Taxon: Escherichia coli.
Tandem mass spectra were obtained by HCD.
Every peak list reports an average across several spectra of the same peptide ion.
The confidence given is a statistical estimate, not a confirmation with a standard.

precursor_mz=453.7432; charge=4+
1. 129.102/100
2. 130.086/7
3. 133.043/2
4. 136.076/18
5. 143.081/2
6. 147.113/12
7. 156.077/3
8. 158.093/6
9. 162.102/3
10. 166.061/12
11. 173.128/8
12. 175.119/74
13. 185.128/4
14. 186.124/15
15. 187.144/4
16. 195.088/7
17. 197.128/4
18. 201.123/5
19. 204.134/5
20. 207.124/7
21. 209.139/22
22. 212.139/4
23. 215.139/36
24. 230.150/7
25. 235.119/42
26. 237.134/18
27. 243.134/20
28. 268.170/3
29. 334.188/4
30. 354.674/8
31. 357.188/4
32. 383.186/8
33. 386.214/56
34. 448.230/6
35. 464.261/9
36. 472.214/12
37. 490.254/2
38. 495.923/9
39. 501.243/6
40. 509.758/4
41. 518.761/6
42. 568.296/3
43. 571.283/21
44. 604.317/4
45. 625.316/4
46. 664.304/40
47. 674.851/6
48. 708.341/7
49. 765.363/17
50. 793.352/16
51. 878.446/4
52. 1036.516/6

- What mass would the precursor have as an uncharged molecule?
  From (m/z − 1.00728) × 4 we get 1810.944 Da.

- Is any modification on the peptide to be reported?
  Yes. Modification(s): oxidation on G16.

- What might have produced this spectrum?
  1. TKPHVNVGTIGHVDHG[Oxidation]K, probability 99%

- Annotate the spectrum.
  y1 = 147.11 | y3 = 357.19 | y4 = 472.21 | y5 = 571.28 | y6 = 708.34 | y6++ = 354.67 | y7 = 765.36 | y7++ = 383.19 | y8 = 878.45 | y9++ = 490.25 | y10 = 1036.52 | y10++ = 518.76 | y11++ = 568.30 | y12++ = 625.32 | y13++ = 674.85 | y14+++ = 495.92 | b2 = 230.15 | b4 = 464.26 | y1-H2O = 129.10 | y1-NH3 = 130.09 | y10-H2O++ = 509.76 | b2-H2O = 212.14 | internal-PHV = 334.19 | internal-PHVN = 448.23 | internal-PHVNVG = 604.32

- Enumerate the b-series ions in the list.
  b2 and b4.

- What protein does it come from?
  Elongation factor Tu 2 (tufB, P0CE48), residues 9 to 25; it is shared, with other genes numbering 1.